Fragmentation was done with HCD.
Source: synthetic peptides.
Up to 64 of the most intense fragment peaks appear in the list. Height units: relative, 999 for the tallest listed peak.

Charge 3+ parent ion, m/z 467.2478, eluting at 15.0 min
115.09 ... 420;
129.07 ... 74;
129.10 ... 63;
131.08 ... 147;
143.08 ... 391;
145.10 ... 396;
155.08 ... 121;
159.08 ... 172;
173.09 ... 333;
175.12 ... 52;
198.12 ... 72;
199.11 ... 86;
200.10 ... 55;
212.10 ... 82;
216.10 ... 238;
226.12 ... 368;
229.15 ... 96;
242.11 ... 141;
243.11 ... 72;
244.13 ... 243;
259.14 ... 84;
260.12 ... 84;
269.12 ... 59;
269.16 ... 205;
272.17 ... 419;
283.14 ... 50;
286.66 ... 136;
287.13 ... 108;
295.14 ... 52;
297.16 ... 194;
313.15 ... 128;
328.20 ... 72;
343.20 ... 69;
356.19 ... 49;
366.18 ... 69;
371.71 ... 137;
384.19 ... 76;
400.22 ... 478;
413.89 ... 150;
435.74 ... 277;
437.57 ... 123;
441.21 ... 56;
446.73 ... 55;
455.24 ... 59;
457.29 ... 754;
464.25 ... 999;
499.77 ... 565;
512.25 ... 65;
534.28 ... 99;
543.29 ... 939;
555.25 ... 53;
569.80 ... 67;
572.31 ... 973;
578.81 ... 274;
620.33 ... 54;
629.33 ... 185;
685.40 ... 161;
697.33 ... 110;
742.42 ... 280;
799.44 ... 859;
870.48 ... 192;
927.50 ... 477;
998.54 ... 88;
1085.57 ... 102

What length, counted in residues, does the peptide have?
A total of 16 residues.

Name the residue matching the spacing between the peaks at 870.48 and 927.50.
The match is glycine (G): gap 57.02, residue mass 57.02.

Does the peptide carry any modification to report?
No, none to report.

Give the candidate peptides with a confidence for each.
AATASAGAGGIDGKPR [near certain, 99%]

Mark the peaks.
175.12 = y1 | 272.17 = y2 | 457.29 = y4 | 229.15 = y4^2 | 572.31 = y5 | 286.66 = y5^2 | 685.40 = y6 | 343.20 = y6^2 | 742.42 = y7 | 371.71 = y7^2 | 799.44 = y8 | 400.22 = y8^2 | 870.48 = y9 | 435.74 = y9^2 | 927.50 = y10 | 464.25 = y10^2 | 998.54 = y11 | 499.77 = y11^2 | 1085.57 = y12 | 543.29 = y12^2 | 578.81 = y13^2 | 629.33 = y14^2 | 143.08 = b2 | 244.13 = b3 | 455.24 = y10-H2O^2 | 534.28 = y12-H2O^2 | 569.80 = y13-H2O^2 | 620.33 = y14-H2O^2 | 226.12 = b3-H2O | 297.16 = b4-H2O | 384.19 = b5-H2O | 512.25 = b7-H2O | 697.33 = b10-H2O | 115.09 = a2 | 129.07 = internal AG | 131.08 = internal AS-CO | 145.10 = internal AT-CO | 155.08 = internal AT-H2O | 159.08 = internal AS | 173.09 = internal AT | 200.10 = internal AGA | 216.10 = internal SAG | 242.11 = internal TAS-H2O | 243.11 = internal GAGG | 260.12 = internal TAS | 287.13 = internal ASAG

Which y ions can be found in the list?
y1, y2, y4, y5, y6, y7, y8, y9, y10, y11, y12, y13 and y14.

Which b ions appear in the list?
b2 and b3.